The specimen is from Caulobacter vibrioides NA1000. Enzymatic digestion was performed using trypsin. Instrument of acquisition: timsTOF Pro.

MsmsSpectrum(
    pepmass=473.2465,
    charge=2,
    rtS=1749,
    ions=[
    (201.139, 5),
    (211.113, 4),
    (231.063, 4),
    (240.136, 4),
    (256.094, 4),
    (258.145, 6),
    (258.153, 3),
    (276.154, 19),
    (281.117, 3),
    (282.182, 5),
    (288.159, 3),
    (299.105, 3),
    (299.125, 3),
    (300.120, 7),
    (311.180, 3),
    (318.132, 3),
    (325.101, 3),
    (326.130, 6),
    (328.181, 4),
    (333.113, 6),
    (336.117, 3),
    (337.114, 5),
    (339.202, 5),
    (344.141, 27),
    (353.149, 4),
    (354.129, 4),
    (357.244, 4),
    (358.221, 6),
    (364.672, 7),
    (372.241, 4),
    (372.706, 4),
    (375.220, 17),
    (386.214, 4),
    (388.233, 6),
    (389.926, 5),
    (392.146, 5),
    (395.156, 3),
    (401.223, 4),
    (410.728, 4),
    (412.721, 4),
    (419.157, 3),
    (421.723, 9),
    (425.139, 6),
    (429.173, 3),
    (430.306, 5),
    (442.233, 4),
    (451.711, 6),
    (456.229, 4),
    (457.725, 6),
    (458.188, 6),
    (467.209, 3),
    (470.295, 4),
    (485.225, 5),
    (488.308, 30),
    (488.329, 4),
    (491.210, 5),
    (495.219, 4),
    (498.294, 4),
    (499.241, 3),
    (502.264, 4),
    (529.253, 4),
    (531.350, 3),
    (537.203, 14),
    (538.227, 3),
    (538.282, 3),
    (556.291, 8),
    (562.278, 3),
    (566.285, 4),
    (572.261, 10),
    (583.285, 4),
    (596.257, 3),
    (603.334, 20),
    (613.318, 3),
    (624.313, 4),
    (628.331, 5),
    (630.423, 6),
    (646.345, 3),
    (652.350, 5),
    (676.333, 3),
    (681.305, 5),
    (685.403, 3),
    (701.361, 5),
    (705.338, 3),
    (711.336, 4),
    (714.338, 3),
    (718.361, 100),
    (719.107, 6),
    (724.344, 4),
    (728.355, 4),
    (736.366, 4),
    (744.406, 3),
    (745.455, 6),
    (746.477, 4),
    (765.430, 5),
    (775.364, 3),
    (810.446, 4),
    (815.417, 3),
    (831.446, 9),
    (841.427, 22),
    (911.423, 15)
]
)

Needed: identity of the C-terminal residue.
K, lysine.

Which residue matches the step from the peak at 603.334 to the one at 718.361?
The difference is 115.027, which corresponds to aspartate (D), residue mass 115.027.

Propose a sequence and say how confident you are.
NLDDLVEK
Certainty: almost certain
Competing matches: nothing close

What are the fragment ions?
{"258.145": "y2-H2O", "276.154": "y2", "375.220": "y3", "458.188": "b4", "470.295": "y4-H2O", "488.308": "y4", "603.334": "y5", "718.361": "y6", "831.446": "y7"}

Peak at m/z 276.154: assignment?
It is y2 at m/z 276.154: the last 2 residues (EK), charge 1+.

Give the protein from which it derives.
Colicin V production protein CvpA (CCNA_01731, A0A0H3CA62), residues 196 to 203.

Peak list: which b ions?
b4.